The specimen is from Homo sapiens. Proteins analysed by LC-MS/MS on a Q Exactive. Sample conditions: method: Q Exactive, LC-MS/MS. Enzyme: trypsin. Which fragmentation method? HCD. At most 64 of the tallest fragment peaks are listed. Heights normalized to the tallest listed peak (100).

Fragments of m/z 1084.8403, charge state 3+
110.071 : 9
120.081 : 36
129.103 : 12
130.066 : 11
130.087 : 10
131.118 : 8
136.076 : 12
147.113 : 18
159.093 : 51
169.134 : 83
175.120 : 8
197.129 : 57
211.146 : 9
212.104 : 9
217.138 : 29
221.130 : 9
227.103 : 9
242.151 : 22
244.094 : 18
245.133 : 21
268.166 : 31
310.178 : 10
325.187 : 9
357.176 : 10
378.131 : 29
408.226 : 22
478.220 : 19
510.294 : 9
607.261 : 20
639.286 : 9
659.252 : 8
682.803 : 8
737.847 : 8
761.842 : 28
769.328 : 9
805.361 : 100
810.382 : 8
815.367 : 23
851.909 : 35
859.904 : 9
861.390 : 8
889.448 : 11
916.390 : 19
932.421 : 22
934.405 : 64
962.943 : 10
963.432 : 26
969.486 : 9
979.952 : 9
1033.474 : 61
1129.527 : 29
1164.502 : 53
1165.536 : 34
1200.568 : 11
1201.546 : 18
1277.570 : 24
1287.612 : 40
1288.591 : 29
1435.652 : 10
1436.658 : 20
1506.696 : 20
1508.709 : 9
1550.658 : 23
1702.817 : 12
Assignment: LQDYGFHAPTM[Oxidation]SWPVAGTLMVEPTESEDK [99%]
Calculated mass: 3251.4791 Da
Precursor error: +6.1 ppm
Intensity explained: 70%
Measured neutral mass: 3251.499 Da
Residues whose order the peaks leave open: L1-Q2, Y4-H7, P9-M11, P14-V15, G17-L19, P23-T24, S26-D28
What each peak is:
- Imm-H, 110.07
- Imm-F, 120.08
- y1-H2O, 129.10
- y1-NH3, 130.09
- Imm-Y, 136.08
- y1, 147.11
- Imm-W, 159.09
- internal-PV-CO, 169.13
- internal-PV, 197.13
- internal-LM-CO, 217.14
- internal-EP, 227.10
- b2, 242.15
- internal-QD, 244.09
- internal-LM, 245.13
- internal-PVA, 268.17
- internal-PVAG, 325.19
- b3, 357.18
- y4, 478.22
- y5, 607.26
- b11(2+), 639.29
- internal-PTESED, 659.25
- b12(2+), 682.80
- y7, 805.36
- b14-H2O(2+), 815.37
- y16(2+), 851.91
- b7, 861.39
- y8-H2O, 916.39
- b8, 932.42
- y8, 934.41
- b18-NH3(2+), 979.95
- y9, 1033.47
- y10, 1164.50
- b11, 1277.57
- y13, 1435.65
- y14, 1506.70
- b13, 1550.66
- y16, 1702.82